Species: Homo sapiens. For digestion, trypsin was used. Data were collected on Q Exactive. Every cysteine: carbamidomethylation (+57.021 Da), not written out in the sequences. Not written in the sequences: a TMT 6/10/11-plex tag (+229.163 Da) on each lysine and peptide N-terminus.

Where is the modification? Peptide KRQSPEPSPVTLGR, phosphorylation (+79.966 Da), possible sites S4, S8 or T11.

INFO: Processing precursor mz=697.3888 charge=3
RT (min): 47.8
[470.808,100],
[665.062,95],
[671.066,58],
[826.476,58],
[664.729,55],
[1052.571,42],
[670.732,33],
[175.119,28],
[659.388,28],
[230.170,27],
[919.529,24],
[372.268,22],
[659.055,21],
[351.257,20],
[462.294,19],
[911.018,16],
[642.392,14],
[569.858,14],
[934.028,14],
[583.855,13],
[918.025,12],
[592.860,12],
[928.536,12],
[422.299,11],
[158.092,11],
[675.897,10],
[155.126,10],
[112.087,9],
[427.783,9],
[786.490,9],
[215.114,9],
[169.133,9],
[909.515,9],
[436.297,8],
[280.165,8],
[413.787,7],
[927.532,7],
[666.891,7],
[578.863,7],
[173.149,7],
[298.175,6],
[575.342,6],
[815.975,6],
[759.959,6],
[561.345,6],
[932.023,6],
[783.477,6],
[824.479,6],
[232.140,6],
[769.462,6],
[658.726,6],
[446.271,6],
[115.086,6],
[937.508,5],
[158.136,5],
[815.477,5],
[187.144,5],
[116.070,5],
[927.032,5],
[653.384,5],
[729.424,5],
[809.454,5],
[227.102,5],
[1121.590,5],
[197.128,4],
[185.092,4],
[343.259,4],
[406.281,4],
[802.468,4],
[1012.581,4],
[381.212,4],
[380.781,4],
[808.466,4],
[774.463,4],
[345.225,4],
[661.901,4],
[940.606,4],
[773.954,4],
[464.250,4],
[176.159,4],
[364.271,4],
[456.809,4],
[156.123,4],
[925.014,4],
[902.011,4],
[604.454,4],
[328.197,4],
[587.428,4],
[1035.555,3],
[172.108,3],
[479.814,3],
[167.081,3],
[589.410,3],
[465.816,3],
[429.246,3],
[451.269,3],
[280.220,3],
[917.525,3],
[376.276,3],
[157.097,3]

The fragment evidence, y7 at 729.424, y8 at 826.476 and y10 at 1052.571, agrees with S4 but not with S8. It is S4, and not T11, that fits y6 at 642.392, y8 at 826.476 and y10 at 1052.571. The residue carrying it is S4: KRQS[Phospho]PEPSPVTLGR.

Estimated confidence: 99%
Assigned peaks: Imm-R-NH3 112.087; y1-NH3 158.092; y1 175.119; y2-NH3 215.114; intact tag 230.170; y2 232.140; internal PVT-H2O 280.165; internal PVT 298.175; y3-NH3 328.197; y3 345.225; b2++ 372.268; internal PSPV 381.212; b3-NH3++ 427.783; y4-NH3 429.246; b3++ 436.297; y4 446.271; b4-H3PO4++ 470.808; b6-H3PO4++ 583.855; b1 587.428; y6 642.392; prec-H3PO4+++ 664.729; prec-H3PO4+++ iso1 665.062; b8-H3PO4++ 675.897; y7 729.424; b10-H3PO4++ 773.954; b10-H3PO4++ iso1 774.463; y8-H2O 808.466; y8-NH3 809.454; b11-H3PO4++ 824.479; y8 826.476; y9-H2O 937.508; b4-H3PO4 940.606; y10 1052.571; y11-H3PO4 1121.590